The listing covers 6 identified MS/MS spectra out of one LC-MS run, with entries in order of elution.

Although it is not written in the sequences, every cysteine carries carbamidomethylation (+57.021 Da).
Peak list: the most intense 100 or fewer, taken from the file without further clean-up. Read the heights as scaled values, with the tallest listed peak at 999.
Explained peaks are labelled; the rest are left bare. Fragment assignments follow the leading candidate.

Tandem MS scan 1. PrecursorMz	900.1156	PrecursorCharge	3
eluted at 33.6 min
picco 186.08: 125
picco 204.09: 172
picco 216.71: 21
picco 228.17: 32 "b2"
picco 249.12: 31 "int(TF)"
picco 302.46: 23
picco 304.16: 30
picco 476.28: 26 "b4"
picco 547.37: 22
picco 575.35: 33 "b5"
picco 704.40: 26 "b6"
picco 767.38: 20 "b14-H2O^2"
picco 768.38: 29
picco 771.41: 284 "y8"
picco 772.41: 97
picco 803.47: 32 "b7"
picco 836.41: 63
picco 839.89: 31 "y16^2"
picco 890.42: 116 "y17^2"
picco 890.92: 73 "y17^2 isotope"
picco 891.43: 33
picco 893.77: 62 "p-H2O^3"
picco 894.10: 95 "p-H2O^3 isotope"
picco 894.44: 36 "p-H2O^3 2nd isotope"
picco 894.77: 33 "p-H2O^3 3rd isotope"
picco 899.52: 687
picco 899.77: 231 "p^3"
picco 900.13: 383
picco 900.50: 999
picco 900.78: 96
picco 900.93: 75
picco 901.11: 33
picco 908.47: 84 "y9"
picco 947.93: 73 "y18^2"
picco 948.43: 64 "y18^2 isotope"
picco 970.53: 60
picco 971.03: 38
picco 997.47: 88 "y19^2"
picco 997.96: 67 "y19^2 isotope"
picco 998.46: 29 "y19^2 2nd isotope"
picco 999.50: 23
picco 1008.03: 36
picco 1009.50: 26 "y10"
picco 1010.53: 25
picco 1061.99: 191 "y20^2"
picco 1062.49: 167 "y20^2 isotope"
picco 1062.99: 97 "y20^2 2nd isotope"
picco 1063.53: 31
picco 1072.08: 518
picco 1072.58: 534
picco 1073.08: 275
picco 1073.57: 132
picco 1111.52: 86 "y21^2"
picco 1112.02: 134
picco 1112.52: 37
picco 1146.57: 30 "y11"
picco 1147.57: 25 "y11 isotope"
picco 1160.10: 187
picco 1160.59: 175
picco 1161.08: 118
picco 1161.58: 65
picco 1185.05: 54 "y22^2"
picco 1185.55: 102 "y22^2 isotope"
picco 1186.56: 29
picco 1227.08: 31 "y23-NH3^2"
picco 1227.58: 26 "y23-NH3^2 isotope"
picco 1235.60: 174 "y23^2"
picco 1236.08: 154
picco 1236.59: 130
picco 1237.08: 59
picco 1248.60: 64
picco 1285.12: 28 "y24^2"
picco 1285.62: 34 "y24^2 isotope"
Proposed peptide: KVTFVEVDTSNETTHTHPQGGSIGR isolated at M+1
Confidence: secure
Modified residues: none | Theoretical neutral mass: 2696.3154 Da | Cleavages seen: 13 of 24 | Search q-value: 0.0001 | Measured neutral mass: 2697.325 Da (M+1 peak)

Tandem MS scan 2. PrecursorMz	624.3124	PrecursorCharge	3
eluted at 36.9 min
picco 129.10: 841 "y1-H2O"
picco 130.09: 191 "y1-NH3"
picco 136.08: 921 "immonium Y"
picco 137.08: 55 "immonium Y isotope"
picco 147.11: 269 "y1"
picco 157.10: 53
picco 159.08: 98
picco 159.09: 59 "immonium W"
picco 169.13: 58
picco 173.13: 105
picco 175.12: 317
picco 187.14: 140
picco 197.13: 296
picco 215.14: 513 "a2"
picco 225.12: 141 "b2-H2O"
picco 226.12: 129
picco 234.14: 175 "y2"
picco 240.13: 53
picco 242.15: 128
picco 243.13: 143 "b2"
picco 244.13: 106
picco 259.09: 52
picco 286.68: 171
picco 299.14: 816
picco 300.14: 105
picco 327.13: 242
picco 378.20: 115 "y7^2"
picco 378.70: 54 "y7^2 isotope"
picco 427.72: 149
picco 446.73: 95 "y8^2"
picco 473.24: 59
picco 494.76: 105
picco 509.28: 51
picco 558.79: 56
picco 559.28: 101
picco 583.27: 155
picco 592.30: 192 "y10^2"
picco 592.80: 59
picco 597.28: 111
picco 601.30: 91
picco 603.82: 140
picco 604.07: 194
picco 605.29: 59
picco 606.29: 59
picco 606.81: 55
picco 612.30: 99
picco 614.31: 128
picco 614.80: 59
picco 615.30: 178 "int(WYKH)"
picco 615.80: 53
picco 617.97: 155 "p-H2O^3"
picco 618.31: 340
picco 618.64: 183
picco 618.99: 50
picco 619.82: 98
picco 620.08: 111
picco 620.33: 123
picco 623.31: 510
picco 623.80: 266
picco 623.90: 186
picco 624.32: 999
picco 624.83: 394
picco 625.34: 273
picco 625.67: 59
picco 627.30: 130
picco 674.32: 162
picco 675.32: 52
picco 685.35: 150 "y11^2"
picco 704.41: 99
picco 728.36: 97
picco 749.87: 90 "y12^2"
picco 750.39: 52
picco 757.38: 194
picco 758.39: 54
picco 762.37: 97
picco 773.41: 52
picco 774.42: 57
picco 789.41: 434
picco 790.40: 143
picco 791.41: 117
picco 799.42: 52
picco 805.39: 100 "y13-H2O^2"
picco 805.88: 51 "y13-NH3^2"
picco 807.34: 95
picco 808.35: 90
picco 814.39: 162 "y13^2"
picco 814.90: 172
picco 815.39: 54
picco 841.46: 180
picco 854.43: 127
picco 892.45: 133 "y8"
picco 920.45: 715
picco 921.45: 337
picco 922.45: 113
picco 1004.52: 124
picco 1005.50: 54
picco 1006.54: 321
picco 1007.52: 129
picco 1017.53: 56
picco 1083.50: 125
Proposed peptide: ELEEWYKHHAEAISK isolated at M+1
Confidence: secure
Modified residues: none | Theoretical neutral mass: 1868.9057 Da | Cleavages seen: 8 of 14 | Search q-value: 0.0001 | Measured neutral mass: 1869.915 Da (M+1 peak)

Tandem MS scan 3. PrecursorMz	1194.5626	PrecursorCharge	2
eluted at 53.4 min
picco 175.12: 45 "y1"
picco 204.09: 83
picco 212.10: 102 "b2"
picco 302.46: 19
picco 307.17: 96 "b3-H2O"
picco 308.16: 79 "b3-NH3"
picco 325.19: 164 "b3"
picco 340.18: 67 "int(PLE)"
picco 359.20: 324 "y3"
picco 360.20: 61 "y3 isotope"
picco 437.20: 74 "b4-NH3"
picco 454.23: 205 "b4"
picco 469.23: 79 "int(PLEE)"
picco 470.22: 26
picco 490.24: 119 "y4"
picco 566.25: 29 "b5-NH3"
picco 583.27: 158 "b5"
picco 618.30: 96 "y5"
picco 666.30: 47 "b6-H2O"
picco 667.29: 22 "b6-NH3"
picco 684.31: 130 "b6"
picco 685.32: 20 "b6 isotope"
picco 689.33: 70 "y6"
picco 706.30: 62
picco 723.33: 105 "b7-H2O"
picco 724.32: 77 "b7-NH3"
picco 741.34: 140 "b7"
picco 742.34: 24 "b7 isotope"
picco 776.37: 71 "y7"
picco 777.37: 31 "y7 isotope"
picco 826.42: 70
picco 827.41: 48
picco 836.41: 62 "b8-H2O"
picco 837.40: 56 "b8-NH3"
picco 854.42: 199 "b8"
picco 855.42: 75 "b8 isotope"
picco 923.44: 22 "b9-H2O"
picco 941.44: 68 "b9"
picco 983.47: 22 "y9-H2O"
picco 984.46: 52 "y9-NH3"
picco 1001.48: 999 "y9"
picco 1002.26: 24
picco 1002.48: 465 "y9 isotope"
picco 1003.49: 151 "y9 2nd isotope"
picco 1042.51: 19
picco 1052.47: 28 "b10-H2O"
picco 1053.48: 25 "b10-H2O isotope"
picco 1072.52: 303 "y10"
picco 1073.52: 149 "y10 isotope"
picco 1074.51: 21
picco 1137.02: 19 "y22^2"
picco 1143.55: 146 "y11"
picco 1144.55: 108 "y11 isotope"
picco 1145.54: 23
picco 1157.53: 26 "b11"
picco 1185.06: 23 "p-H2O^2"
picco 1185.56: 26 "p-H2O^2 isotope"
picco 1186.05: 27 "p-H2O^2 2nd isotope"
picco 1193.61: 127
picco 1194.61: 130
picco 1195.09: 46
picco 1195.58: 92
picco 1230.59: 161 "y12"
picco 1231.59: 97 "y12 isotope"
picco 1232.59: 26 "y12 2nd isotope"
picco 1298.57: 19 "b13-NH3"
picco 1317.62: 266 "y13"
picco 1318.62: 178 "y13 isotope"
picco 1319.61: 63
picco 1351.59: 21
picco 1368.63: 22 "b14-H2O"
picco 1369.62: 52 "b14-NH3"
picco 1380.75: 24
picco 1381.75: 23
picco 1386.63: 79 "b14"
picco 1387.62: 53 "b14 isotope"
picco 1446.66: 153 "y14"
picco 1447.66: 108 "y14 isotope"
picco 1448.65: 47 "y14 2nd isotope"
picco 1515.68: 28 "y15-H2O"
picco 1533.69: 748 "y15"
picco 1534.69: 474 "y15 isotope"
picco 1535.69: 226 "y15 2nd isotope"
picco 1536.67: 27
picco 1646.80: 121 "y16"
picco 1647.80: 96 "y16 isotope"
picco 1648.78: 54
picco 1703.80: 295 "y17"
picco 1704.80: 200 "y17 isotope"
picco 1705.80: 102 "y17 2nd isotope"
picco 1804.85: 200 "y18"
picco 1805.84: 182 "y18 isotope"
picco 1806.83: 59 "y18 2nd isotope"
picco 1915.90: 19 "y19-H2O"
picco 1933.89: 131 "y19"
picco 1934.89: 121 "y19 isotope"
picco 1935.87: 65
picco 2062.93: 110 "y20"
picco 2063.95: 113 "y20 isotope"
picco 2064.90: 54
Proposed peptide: NPLEETGISESSAAPQSAQMPSR isolated at M+1
Confidence: secure
Modified residues: none | Theoretical neutral mass: 2386.1071 Da | Cleavages seen: 20 of 22 | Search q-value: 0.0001 | Measured neutral mass: 2387.111 Da (M+1 peak)

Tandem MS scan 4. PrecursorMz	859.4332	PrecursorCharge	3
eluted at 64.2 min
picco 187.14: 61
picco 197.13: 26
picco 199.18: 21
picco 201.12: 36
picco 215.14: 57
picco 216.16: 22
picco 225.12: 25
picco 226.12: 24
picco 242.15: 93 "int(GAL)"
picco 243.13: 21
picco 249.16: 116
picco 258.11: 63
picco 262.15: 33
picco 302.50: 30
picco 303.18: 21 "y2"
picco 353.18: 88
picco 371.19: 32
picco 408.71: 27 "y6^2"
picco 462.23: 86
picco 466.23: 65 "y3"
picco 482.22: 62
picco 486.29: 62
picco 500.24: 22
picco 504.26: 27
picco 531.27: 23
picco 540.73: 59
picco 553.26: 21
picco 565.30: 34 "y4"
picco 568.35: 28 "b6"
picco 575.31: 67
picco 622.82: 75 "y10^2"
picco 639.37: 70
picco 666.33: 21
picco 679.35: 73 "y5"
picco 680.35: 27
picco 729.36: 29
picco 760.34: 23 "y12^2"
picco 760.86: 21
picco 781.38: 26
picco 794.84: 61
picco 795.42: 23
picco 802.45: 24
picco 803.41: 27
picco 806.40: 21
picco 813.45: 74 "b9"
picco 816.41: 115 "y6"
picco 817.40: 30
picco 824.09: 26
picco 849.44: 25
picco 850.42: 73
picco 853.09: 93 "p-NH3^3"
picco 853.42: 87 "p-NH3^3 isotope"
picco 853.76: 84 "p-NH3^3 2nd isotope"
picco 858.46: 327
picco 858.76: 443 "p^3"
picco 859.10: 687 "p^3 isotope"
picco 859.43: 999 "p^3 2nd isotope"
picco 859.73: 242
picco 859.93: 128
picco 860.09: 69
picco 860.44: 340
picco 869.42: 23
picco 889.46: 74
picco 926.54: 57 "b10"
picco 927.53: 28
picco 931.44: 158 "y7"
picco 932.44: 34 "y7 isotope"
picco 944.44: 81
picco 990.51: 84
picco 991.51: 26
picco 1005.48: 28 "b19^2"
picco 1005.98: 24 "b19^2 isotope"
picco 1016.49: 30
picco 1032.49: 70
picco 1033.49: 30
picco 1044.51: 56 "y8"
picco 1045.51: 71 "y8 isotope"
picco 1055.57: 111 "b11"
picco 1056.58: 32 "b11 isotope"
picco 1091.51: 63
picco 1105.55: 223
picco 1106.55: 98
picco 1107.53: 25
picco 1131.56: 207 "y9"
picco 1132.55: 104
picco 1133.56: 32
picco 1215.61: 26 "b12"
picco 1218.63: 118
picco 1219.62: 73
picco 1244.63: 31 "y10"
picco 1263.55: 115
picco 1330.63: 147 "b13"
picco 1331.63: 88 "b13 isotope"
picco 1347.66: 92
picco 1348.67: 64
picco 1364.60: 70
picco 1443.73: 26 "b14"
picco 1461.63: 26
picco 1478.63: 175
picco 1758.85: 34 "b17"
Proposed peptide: RGGALLASSLECDISIDHNVYQR isolated at M+2
Confidence: secure
Modified residues: only the fixed ones | Theoretical neutral mass: 2573.2656 Da | Cleavages seen: 14 of 22 | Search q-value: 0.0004 | Measured neutral mass: 2575.278 Da (M+2 peak)

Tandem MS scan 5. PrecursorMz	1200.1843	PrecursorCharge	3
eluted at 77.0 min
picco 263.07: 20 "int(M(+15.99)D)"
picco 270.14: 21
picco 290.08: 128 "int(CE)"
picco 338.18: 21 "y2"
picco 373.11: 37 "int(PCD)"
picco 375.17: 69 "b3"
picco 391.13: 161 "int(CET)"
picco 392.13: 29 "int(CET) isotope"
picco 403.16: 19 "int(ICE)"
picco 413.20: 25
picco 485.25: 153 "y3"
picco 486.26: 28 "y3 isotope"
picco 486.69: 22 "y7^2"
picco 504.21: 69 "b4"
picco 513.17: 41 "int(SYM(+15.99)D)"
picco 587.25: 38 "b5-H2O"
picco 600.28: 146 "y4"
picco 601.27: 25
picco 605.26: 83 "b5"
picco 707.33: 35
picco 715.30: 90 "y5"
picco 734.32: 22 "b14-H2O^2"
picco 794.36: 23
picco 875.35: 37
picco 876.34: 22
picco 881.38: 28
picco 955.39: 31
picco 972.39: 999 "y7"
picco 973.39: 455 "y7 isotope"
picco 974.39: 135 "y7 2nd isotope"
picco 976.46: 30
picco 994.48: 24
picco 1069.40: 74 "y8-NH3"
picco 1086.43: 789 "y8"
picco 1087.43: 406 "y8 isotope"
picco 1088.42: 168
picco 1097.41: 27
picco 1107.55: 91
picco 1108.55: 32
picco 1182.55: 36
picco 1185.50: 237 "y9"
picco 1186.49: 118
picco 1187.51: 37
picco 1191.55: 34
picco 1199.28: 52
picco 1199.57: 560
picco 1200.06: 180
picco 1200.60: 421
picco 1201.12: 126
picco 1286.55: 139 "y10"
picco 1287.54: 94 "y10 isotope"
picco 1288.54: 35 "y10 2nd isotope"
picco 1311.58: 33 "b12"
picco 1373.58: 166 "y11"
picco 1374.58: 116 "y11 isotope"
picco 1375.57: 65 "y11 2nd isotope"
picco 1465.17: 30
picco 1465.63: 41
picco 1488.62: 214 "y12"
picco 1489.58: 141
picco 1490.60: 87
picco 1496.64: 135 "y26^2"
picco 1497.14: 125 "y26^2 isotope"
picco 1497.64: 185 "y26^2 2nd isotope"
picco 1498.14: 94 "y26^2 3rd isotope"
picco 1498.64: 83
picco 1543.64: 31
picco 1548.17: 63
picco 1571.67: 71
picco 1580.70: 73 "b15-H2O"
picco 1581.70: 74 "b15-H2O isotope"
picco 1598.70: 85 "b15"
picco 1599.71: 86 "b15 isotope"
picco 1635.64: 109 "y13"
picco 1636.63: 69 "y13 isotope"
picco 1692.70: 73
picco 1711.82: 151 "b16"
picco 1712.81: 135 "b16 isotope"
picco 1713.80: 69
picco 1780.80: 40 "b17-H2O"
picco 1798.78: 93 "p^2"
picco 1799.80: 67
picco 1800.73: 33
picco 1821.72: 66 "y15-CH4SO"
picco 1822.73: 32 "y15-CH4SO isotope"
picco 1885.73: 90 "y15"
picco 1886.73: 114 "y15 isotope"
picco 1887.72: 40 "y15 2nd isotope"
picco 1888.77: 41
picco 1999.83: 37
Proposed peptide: TICETPGCIHAASSILSYM(+15.99)DSTVNPCDDFYR isolated at M+2
Confidence: secure
Modified residues: oxidation on M19 | Theoretical neutral mass: 3595.5364 Da | Cleavages seen: 17 of 30 | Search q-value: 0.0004 | Measured neutral mass: 3597.531 Da (M+2 peak)

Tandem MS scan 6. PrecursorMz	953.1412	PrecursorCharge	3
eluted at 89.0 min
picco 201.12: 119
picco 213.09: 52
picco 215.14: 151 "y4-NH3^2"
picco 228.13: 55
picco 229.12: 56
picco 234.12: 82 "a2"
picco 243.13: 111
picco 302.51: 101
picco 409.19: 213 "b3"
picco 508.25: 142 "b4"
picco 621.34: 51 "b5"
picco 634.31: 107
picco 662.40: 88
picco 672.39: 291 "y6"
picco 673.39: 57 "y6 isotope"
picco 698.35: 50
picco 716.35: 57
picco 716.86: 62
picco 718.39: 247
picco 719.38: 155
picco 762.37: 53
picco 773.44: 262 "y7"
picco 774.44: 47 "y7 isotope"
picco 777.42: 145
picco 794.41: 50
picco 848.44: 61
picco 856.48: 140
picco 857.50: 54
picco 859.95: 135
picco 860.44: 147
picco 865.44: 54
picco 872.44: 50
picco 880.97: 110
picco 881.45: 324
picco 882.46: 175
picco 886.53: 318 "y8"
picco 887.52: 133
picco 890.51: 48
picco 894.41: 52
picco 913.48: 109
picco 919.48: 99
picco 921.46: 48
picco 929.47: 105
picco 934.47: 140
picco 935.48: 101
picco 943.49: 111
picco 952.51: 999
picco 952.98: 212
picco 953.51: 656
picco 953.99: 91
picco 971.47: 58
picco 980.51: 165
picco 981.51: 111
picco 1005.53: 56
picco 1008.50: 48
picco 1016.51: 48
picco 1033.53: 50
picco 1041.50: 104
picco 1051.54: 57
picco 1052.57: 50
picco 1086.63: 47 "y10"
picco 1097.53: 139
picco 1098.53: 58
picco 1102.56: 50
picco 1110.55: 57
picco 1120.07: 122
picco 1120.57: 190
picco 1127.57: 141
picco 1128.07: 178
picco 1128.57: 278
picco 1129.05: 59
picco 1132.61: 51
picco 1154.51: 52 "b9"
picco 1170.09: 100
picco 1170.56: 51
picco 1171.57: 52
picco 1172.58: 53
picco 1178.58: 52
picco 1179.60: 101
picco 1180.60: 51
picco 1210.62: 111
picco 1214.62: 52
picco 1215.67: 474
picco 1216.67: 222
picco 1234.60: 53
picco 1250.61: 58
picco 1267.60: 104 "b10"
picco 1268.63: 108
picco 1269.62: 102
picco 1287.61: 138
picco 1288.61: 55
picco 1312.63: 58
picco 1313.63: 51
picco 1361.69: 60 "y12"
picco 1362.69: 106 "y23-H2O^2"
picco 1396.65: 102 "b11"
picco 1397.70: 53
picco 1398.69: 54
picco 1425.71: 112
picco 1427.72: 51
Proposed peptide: NFFVLEEQM(+15.99)LEVDCSILTPESVLK isolated at M+1
Confidence: secure
Modified residues: oxidation on M9 | Theoretical neutral mass: 2855.3973 Da | Cleavages seen: 11 of 23 | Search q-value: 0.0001 | Measured neutral mass: 2856.402 Da (M+1 peak)

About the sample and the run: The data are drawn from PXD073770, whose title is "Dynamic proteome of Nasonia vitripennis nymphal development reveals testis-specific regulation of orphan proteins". The origin of the sample is Nasonia vitripennis. Proteolysis was carried out with trypsin. Spectra from Q Exactive HF.